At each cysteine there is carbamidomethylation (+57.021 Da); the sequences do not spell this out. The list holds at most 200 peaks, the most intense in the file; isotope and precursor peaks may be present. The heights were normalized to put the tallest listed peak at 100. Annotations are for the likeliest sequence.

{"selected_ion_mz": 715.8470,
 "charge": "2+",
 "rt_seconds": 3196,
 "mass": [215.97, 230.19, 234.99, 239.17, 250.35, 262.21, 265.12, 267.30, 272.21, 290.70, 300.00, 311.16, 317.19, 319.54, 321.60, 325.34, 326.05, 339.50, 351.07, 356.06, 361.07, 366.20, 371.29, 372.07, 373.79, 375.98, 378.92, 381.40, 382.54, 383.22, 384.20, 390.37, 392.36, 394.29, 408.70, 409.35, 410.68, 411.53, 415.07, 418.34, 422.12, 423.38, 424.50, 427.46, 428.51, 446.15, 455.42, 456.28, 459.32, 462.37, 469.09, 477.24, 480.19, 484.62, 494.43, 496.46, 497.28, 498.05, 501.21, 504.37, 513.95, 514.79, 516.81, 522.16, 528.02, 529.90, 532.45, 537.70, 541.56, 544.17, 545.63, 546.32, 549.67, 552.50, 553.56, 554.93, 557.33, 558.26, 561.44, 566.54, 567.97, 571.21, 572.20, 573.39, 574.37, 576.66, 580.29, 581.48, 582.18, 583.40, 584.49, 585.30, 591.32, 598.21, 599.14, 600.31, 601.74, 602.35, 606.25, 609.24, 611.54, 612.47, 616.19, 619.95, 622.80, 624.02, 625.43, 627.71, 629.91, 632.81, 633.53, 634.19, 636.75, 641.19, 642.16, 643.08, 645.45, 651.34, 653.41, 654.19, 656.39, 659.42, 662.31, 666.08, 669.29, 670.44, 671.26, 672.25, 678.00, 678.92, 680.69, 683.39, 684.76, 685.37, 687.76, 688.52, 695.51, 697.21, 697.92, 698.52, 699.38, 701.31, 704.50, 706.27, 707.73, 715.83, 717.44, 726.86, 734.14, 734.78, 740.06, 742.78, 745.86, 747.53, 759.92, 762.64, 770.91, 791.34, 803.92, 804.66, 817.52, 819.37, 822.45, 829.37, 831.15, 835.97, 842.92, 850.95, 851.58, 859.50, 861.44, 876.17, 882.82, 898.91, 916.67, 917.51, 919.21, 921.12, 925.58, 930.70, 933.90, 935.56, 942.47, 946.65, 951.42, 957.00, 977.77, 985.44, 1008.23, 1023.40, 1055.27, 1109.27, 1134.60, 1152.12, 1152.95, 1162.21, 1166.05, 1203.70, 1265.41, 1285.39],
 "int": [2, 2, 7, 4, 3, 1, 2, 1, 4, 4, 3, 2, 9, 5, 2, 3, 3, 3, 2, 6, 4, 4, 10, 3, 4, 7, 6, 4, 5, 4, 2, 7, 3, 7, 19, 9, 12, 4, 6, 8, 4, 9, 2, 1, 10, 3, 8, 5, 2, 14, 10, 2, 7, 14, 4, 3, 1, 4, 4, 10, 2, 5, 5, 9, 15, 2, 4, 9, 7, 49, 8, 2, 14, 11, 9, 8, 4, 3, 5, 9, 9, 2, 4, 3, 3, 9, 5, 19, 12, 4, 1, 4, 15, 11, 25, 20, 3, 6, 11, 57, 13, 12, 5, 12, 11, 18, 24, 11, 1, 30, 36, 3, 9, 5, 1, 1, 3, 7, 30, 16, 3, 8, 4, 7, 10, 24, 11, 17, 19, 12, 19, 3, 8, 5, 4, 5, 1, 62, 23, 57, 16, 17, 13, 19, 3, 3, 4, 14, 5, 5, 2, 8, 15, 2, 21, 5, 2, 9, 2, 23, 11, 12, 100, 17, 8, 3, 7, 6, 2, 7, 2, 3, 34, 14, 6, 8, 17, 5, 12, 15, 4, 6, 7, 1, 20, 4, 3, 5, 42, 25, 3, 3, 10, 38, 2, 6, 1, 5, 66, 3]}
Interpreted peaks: 480.19 b5, 609.24 b6, 706.27 b7, 819.37 b8, 822.45 y7, 951.42 y8, 1008.23 y9, 1023.40 b10, 1265.41 b12
Sequences that fit:
#1 TGYTGEPLGFELF	almost certain
Chemical formula: C68H95N13O21; Calculated mass: 1429.6765 Da; Intensity explained: 17%; Bonds covered: 7 of 12; Cleavage: one end was not made by the enzyme

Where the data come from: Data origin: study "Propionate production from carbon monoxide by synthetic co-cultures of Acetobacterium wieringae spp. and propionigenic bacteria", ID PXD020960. Organisms in this study: Acetobacterium wieringae and Anaerotignum neopropionicum DSM 3847. Recorded for this sample: strain: Acetobacterium wieringae strain JM + Anaerotignum neopropionicum DSM 3847; material: cell pellet; treatment: carbon monoxide with 20 mM acetate; medium: basal medium with 1 mM formate, 0.1 g/L yeast extract, 20 mM acetate, CO/N2/CO2 (50:30:20) headspace; time: day 4; extract: SDS lysate, in-gel trypsin digest; fraction: gel slice 1. For digestion, trypsin was used. Fragmentation: CID; instrument: LTQ Orbitrap. Fragment m/z values are accurate only to about 0.5.